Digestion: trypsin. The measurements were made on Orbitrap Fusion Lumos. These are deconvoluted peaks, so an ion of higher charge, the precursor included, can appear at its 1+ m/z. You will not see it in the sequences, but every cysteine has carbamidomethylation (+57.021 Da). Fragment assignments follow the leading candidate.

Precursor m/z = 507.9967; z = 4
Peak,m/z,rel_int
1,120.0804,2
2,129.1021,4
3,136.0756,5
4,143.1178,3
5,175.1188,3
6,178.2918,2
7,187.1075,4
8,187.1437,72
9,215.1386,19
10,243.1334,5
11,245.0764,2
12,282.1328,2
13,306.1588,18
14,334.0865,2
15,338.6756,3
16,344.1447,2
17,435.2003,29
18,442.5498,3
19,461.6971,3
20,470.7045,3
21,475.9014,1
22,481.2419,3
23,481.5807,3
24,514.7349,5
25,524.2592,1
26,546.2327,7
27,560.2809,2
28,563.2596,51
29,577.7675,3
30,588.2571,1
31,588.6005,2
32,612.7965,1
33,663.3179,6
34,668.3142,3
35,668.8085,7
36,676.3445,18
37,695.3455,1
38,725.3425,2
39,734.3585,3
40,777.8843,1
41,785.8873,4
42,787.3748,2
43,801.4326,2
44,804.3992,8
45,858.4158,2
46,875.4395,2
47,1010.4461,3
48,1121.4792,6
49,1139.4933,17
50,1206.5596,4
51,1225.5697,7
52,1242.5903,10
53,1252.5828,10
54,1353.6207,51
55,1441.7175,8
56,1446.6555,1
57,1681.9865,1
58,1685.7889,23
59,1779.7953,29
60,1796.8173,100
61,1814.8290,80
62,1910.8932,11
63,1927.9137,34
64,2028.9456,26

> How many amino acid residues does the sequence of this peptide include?
17 residues long.

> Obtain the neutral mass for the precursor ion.
First m/z − 1.00728, then × 4: 2027.958 Da.

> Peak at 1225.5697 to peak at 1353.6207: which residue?
Gap: 128.0510 | Match: glutamine (Q) | Residue mass: 128.0586

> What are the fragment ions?
175.12 [y(1)]; 306.16 [y(2)]; 435.20 [y(3)]; 563.26 [y(4)]; 282.13 [y(4)++]; 676.34 [y(5)]; 338.68 [y(5)++]; 804.40 [y(6)]; 875.44 [y(7)]; 1242.59 [y(10)]; 1441.72 [y(12)]; 481.24 [y(12)+++]; 785.89 [y(13)++]; 524.26 [y(13)+++]; 1685.79 [y(14)]; 1814.83 [y(15)]; 1927.91 [y(16)]; 215.14 [b(2)]; 787.37 [b(7)]; 577.77 [b(10)++]; 1225.57 [b(11)]; 1353.62 [b(12)]; 546.23 [y(4)-NH3]; 858.42 [y(7)-NH3]; 612.80 [y(10)-H2O++]; 1796.82 [y(15)-H2O]; 1910.89 [y(16)-NH3]; 668.31 [b(12)-H2O++]; 668.81 [b(12)-NH3++]; 725.34 [b(13)-NH3++]; 187.14 [a(2)]; 243.13 [LE internal]; 245.08 [ED internal]; 481.58 [y(12)+++ 13C]

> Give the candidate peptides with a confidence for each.
TLEDEAKTHEAQIQEMR 99%